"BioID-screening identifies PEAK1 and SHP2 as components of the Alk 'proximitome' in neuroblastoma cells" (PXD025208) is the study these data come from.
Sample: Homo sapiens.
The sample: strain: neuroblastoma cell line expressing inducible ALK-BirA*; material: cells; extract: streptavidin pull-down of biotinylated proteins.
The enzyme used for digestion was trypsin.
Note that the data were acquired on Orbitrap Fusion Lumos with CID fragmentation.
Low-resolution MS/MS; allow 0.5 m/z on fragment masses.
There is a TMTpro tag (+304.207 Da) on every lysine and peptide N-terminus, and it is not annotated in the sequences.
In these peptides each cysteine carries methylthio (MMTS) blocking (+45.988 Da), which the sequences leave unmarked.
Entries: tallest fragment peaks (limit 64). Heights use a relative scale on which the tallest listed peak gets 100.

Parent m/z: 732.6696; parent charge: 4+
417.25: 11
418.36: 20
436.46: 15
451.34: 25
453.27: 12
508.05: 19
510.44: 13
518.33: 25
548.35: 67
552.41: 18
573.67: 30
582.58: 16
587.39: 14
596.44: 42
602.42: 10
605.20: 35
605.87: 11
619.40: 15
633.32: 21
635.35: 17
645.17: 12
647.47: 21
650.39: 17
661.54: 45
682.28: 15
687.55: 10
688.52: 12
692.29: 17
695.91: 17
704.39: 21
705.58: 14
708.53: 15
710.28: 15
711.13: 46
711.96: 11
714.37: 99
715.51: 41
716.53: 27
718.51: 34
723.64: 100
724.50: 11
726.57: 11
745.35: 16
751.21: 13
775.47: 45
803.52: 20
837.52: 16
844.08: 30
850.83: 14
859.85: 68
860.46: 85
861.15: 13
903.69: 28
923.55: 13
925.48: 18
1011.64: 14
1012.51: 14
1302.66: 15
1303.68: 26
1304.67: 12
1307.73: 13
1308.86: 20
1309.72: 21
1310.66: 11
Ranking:
- LPPYPYSSPSLVLPTQPHTPK [99%]
PTMs: only the fixed ones
Elemental formula: C126[13C]14H217N27[15N]4O36
Calculated monoisotopic mass: 2926.6454 Da
Precursor error: +1.3 ppm
Explained intensity: 21%
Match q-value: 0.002
Observed mass: 2926.649 Da
Residues whose order the peaks leave open: P2-Y4, P5-S7, S8-V12, L13-T15, Q16-T19
Explained peaks: 418.36: b1, 451.34: y1, 548.35: y2, 688.52: b10-H2O++, 718.51: y17+++, 775.47: b4, 803.52: b12++, 859.85: y13++ or b13++, 903.69: y14++, 1011.64: y6